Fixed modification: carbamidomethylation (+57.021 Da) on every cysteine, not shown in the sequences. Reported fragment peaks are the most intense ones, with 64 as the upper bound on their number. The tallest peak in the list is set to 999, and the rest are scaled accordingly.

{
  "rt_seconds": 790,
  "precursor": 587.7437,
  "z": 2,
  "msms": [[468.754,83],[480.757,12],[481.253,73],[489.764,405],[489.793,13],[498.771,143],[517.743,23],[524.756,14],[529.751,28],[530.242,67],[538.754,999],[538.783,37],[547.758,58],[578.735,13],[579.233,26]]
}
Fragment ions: 538.754 p-98^2, 578.735 p-18^2, 579.233 p-17^2
Best candidate: (-17.03)-QRS(+79.97)IS(+79.97)ERR
P(correct): 60%
Other possibilities: none in contention

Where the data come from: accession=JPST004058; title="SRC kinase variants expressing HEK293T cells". Sample origin: Homo sapiens. The sample: strain: HEK293T; material: cell lysate; extract: TiO2 phosphopeptide enrichment. Protease: trypsin.